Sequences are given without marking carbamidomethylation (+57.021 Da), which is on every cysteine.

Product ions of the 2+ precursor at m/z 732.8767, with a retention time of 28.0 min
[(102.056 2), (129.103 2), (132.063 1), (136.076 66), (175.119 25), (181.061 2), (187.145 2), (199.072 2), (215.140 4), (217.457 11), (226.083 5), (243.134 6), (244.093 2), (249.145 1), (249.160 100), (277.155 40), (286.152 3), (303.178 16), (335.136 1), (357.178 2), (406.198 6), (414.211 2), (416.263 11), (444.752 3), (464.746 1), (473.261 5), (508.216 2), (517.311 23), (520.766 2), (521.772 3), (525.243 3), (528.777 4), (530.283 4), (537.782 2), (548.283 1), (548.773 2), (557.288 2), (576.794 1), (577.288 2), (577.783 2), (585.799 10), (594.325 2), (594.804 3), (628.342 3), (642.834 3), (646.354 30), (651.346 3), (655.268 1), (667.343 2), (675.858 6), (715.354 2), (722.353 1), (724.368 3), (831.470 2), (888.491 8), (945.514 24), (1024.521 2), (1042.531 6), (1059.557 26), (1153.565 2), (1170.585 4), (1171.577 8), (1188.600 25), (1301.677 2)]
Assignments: 102.06 [imm. E] | 136.08 [imm. Y] | 175.12 [y1] | 187.15 [TL-CO internal] | 215.14 [TL internal] | 226.08 [EN-H2O internal] | 243.13 [LE internal] | 244.09 [EN internal] | 249.16 [a2] | 277.16 [b2] | 286.15 [y2-NH3] | 303.18 [y2] | 357.18 [LEN internal] | 406.20 [b3] | 414.21 [NGK[+114.0429] internal] | 416.26 [y3] | 444.75 [y6²⁺] | 464.75 [y7-NH3²⁺] | 473.26 [y7²⁺] | 517.31 [y4] | 521.77 [y8-NH3²⁺] | 530.28 [y8²⁺] | 585.80 [y9-H2O²⁺] | 594.80 [y9²⁺] | 628.34 [y5-H2O] | 642.83 [y10-NH3²⁺] | 646.35 [y5] | 651.35 [y10²⁺] | 724.37 [precursor-NH3²⁺] | 888.49 [y6] | 945.51 [y7] | 1042.53 [y8-NH3] | 1059.56 [y8] | 1170.59 [y9-H2O] | 1171.58 [y9-NH3] | 1188.60 [y9] | 1301.68 [y10]
Best candidate: YLENGK[+114.0429]ETLQR
Match confidence: confident, 99%
Modifications: a diglycine remnant of ubiquitin on K6
Monoisotopic mass: 1463.7369 Da
Error: +1.4 ppm
Bond coverage: 10 of 10
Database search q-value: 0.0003
Measured neutral mass: 1463.739 Da
Residues the ladder does not order: none

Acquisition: Species: Homo sapiens. For digestion, trypsin was used. These are HCD spectra acquired on Q Exactive.